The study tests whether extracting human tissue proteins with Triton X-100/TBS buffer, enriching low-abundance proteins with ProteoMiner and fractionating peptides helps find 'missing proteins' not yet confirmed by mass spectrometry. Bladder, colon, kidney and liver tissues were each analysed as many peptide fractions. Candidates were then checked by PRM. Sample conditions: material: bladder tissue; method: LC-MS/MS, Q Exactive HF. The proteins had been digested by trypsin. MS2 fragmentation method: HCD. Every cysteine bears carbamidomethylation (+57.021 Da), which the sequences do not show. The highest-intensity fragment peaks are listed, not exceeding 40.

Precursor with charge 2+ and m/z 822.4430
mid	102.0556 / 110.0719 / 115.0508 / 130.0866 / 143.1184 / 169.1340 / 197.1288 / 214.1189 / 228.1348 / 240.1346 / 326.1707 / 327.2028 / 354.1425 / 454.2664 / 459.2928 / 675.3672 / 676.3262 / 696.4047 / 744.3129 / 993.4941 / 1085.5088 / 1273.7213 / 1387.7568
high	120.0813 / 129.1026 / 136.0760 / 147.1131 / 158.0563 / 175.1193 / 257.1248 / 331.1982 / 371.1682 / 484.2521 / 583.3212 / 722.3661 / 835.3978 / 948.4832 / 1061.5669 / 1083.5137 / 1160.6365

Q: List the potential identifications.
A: (+43.01)-NVNLVLLCSEKPSK (99%)

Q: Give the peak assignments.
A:
102.06,immonium E
129.10,y1-H2O
130.09,y1-NH3
147.11,y1
158.06,b1
214.12,int(VN)
228.13,int(NL)
257.12,b2
327.20,int(VNL)
331.20,y3
354.14,b3-NH3
371.17,b3
459.29,y4
484.25,b4
583.32,b5
675.37,y6
696.40,b6
835.40,y7
948.48,y8
1061.57,y9
1160.64,y10
1273.72,y11
1387.76,y12

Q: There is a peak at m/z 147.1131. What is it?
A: The signal at m/z 147.1131 corresponds to y1, namely the last residue (K), charge 1+.

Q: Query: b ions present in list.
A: b1, b2, b3, b4, b5 and b6.

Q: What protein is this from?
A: Zinc finger RNA-binding protein (ZFR, Q96KR1), residues 805 to 818.

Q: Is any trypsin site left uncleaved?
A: The peptide contains none.